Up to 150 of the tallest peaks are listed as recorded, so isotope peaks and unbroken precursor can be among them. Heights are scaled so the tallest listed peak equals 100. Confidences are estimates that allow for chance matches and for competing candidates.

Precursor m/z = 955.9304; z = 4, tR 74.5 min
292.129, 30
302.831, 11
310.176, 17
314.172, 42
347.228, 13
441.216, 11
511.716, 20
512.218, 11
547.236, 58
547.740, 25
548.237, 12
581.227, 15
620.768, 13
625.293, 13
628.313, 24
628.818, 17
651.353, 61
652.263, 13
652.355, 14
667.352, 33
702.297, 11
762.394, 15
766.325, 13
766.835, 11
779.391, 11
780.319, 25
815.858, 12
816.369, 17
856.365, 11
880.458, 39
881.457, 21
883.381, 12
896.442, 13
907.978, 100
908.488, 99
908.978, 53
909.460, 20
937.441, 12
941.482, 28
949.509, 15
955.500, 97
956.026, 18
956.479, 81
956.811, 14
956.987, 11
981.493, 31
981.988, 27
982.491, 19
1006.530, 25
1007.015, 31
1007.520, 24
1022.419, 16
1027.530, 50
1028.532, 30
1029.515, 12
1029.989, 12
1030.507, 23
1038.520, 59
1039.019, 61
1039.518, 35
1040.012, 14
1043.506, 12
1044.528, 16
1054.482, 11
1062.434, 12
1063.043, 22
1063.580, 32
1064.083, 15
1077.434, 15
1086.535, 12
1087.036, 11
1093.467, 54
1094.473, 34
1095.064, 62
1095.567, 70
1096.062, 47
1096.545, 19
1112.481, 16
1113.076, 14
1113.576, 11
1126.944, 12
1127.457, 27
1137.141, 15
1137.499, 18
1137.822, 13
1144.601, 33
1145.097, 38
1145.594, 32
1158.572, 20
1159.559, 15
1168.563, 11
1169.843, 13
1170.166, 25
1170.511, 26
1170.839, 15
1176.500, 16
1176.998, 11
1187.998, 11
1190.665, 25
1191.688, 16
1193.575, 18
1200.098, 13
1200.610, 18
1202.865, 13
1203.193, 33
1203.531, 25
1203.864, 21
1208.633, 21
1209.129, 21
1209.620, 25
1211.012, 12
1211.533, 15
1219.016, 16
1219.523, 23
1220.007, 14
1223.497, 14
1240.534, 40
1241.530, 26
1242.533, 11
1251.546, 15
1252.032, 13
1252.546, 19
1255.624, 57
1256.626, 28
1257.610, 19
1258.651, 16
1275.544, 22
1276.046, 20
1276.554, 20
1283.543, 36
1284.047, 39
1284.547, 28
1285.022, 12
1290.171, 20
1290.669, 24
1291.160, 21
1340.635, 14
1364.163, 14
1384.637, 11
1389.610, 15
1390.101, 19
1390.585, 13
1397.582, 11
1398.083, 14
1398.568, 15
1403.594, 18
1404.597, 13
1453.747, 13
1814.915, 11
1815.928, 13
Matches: {"DVVVDLVC(gsh)YRRNGHNEM(ox)DEPMFTQPLMYK": "30%"}
Peak identities: y2 at 310.176; b3 at 314.172; y3 at 441.216; y10++ at 628.313; y10++ isotope at 628.818; y5 at 651.353; y5 isotope at 652.355; y6-NH3 at 762.394; y7 at 880.458; y7 isotope at 881.457; y8 at 1027.530; y8 isotope at 1028.532; y9 at 1158.572; y26+++ at 1169.843; y27+++ at 1202.865; y27+++ isotope at 1203.193; y27+++ 2nd isotope at 1203.531; y27+++ 3rd isotope at 1203.864; b18++ at 1219.016; b18++ isotope at 1219.523; y10 at 1255.624; y10 isotope at 1256.626; b19++ at 1283.543; b19++ isotope at 1284.047; b19++ 2nd isotope at 1284.547; b21++ at 1397.582; b21++ isotope at 1398.083

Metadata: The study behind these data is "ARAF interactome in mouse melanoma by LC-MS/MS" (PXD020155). Sample source (organism): Mus musculus. The sample: strain: NRAS-mutated mouse melanoma cells; material: cultured melanoma cells; medium: HAM F-12 with 10% fetal bovine serum; extract: anti-ARAF immunoprecipitation, on-bead tryptic digest. The proteins underwent trypsin digestion. Mass spectrometer Q Exactive HF-X, fragmentation HCD.